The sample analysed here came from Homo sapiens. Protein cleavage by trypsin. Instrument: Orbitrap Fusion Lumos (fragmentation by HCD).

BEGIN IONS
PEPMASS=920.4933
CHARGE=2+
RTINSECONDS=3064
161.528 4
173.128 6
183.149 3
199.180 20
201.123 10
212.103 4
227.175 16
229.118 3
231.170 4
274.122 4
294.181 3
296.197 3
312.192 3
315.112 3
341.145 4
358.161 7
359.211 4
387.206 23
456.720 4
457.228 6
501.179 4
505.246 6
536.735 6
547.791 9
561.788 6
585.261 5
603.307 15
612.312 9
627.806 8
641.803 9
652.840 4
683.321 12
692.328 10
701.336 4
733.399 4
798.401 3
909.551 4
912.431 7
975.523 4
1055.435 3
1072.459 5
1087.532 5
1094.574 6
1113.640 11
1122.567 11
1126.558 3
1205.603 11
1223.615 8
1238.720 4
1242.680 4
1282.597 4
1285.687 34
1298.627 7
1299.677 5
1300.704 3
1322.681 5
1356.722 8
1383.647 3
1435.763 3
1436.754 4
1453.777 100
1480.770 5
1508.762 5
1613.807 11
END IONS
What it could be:
#1 ILC(cam)PGGEGFRPNPITVI [firm, 99%]
Calculated mass: 1838.9713 Da | Precursor mass error: +0.4 ppm | Explained intensity: 52% | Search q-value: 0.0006 | From protein: Fibrillin-1 (FBN1, P35555) | Species: Homo sapiens | Precursor neutral mass: 1838.972 Da | Specificity: one end was not made by the enzyme
Peaks accounted for: 173.128 TV-CO internal; 199.180 a2; 201.123 TV internal; 212.103 PN internal; 227.175 b2; 231.170 y2; 274.122 LC(cam) internal; 294.181 PIT-H2O internal; 312.192 PIT internal; 315.112 C(cam)PG internal; 341.145 PGGE internal; 359.211 a3; 387.206 b3; 798.401 y15-H2O^2+; 909.551 y8; 1087.532 b10; 1113.640 y10; 1242.680 y11; 1298.627 b12; 1356.722 y13; 1435.763 y14-H2O; 1436.754 y14-NH3; 1453.777 y14; 1480.770 a14; 1508.762 b14; 1613.807 y15